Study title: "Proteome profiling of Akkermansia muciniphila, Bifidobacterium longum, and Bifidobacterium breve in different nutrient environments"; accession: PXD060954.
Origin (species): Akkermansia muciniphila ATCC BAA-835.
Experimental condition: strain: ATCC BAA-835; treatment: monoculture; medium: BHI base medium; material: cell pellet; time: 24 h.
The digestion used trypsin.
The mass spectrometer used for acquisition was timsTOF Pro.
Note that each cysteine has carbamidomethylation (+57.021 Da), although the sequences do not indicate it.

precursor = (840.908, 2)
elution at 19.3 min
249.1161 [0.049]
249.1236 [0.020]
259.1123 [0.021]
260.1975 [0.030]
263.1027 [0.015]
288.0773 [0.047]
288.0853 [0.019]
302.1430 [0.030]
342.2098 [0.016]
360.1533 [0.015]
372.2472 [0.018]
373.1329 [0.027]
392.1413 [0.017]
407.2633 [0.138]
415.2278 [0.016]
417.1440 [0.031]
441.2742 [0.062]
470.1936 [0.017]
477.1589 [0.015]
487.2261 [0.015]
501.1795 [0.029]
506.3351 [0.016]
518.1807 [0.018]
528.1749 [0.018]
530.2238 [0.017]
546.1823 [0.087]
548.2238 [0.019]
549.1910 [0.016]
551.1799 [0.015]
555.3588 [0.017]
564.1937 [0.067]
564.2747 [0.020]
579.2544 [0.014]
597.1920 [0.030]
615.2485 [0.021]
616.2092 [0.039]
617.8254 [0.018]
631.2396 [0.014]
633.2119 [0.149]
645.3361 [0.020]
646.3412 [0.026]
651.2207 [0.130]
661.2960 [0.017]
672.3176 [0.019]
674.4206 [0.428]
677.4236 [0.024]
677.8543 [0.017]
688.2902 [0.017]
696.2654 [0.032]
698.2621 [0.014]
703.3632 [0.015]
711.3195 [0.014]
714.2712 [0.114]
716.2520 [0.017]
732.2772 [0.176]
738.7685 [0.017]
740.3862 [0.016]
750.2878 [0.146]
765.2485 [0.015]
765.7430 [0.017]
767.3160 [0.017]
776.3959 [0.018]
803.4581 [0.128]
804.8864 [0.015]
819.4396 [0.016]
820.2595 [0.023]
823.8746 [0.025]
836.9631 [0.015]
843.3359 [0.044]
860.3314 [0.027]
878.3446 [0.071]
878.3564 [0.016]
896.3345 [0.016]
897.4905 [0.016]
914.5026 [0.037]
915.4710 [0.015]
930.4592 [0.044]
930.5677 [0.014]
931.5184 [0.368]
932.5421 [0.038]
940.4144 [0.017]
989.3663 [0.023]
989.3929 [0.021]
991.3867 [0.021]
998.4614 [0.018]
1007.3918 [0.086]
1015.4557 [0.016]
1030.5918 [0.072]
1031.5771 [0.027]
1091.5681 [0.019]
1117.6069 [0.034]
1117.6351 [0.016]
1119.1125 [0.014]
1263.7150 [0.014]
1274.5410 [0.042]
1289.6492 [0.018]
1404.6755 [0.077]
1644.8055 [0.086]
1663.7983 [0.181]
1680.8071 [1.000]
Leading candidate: EFDGDSVQEPAVFLK (high)
Modified residues: none
Elemental formula: C76H113N17O26
Bond coverage: 11 of 14
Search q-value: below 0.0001
Organism: Akkermansia muciniphila
Observed mass: 1679.801 Da
Stretches of unproven order: G4-D5, P10-A11, L14-K15
Peaks accounted for: 249.1236 (a2) | 259.1123 (b2-H2O) | 260.1975 (y2) | 263.1027 (int. FD) | 392.1413 (b3) | 407.2633 (y3) | 506.3351 (y4) | 546.1823 (b5-H2O) | 564.1937 (b5) | 633.2119 (b6-H2O) | 645.3361 (y12++) | 651.2207 (b6) | 674.4206 (y6) | 732.2772 (b7-H2O) | 750.2878 (b7) | 776.3959 (y14++) | 803.4581 (y7) | 860.3314 (b8-H2O) | 878.3564 (b8) | 914.5026 (y8-NH3) | 931.5184 (y8) | 989.3929 (b9-H2O) | 1007.3918 (b9) | 1030.5918 (y9) | 1117.6351 (y10) | 1274.5410 (b12) | 1289.6492 (y12) | 1404.6755 (y13) | 1680.8071 (precursor)